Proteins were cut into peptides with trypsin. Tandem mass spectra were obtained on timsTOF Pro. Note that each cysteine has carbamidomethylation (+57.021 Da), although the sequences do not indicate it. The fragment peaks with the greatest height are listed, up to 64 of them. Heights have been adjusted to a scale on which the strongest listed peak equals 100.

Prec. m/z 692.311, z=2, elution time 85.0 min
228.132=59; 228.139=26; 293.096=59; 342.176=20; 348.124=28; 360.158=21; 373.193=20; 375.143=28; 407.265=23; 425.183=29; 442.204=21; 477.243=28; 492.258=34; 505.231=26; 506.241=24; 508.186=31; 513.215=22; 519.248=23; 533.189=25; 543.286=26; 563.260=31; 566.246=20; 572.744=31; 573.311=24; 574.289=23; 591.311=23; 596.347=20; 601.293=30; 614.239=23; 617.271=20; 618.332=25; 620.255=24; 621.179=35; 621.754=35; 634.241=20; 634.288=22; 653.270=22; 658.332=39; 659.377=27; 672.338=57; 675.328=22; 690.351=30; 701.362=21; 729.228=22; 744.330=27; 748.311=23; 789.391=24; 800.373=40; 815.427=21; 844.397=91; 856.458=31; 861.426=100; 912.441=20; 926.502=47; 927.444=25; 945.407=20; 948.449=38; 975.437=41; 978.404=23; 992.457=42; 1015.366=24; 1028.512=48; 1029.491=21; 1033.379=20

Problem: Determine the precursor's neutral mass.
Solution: Neutral mass: 1382.607 Da; formula: (m/z − 1.00728) × 2.

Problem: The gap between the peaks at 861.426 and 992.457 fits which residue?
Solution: The gap amounts to 131.031; the matching residue is methionine (M) at residue mass 131.040.

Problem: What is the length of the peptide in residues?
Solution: The peptide is 11 residues long.

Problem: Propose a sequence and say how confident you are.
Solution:
- NLLNYGWMVCN	0.99

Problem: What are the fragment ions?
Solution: 293.096 (y2), 228.132 (b2), 618.332 (b5), 861.426 (b7), 992.457 (b8), 601.293 (b5-NH3), 658.332 (b6-NH3), 844.397 (b7-NH3), 975.437 (b8-NH3)

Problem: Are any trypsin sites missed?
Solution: No missed cleavages.